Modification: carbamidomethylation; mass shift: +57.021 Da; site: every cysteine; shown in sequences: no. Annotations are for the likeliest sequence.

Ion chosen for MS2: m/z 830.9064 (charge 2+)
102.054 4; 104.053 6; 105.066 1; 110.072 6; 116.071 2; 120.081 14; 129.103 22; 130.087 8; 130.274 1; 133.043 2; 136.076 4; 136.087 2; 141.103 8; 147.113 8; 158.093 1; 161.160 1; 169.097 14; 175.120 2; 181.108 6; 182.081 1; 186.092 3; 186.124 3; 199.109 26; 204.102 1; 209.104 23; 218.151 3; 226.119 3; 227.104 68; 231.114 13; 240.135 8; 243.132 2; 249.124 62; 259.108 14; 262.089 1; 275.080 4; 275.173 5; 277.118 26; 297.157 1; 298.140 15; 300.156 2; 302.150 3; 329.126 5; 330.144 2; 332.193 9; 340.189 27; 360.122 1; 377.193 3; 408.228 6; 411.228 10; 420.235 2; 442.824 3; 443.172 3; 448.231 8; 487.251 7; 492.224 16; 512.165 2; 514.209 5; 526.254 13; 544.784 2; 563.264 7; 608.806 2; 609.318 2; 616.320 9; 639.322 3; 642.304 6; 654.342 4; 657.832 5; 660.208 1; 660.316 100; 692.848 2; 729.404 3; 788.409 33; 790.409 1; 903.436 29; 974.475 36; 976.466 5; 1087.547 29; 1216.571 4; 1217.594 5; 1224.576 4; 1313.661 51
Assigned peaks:
  147.113 y1
  218.151 y2
  275.173 y3
  332.193 y4
  492.224 y5
  563.264 y6
  660.316 y7
  788.409 y8
  903.436 y9
  974.475 y10
  1087.547 y11
  608.806 y12(2+)
  1313.661 y13
  692.848 y14(2+)
  277.118 b2
  129.103 y1-18
  130.087 y1-17
  259.108 b2-18
  330.144 b3-18
  102.054 a1
  249.124 a2
  141.103 internal AP-28
  169.097 internal AP
  199.109 internal PE-28
  227.104 internal PE
  243.132 internal EL
  275.080 internal CGG
  298.140 internal APE
  300.156 internal LAD
  329.126 internal PAC
  340.189 internal PEL
  411.228 internal APEL
  443.172 internal PACGG
  514.209 internal PACGGA
  526.254 internal PELAD
  654.342 internal PELADK
  120.081 imm(F)
  133.043 imm(C(cam))
Top candidate: EFAPELADKPACGGAK
Confidence in the match: very strong, 99%
Modified residues: only the fixed ones
Calculated monoisotopic mass: 1659.7927 Da
Precursor mass error: +3.4 ppm
Matched intensity: 80%
Bonds covered: 14 of 15
Order taken from the database: E1-F2

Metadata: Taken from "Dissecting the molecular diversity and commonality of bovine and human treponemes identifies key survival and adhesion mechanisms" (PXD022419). The digest was prepared with trypsin. Acquisition instrument: Q Exactive.